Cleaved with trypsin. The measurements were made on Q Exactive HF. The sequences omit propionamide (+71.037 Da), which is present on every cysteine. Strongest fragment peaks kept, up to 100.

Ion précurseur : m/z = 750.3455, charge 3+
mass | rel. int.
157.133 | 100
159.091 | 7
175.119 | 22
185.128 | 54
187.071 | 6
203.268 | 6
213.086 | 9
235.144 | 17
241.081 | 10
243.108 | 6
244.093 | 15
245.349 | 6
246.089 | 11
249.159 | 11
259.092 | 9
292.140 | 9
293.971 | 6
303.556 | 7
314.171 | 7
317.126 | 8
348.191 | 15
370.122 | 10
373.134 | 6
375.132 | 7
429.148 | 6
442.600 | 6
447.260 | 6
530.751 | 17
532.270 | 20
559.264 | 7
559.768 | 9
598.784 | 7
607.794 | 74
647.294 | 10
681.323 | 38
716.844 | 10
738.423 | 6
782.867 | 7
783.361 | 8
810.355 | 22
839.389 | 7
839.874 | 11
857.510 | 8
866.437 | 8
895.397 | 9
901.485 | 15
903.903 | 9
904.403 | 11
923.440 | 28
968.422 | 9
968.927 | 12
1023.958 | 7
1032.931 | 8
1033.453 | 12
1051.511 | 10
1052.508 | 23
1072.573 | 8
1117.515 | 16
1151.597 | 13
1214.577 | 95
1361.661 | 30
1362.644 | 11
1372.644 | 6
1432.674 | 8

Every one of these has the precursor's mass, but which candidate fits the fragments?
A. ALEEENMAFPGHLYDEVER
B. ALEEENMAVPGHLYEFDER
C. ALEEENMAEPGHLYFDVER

Option A, ALEEENMAFPGHLYDEVER.

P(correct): 99%
Annotated peaks: y1 (175.12), y4 (532.27), y5 (647.29), y6 (810.36), y7 (923.44), y8²⁺ (530.75), y9 (1117.52), y9²⁺ (559.26), y10 (1214.58), y10²⁺ (607.79), y11 (1361.66), y11²⁺ (681.32), y12 (1432.67), y12²⁺ (716.84), y14²⁺ (839.39), y15²⁺ (903.90), y16²⁺ (968.42), y17²⁺ (1032.93), b2 (185.13), b3 (314.17), y10-H2O²⁺ (598.78), y15-NH3²⁺ (895.40), y17-H2O²⁺ (1023.96), a2 (157.13), EE-H2O internal (241.08), EN internal (244.09), NM internal (246.09), EE internal (259.09), PGH internal (292.14), NMA internal (317.13), EEN internal (373.13), ENM internal (375.13), y9²⁺ 13C (559.77), y15²⁺ 13C (904.40), y16²⁺ 13C (968.93)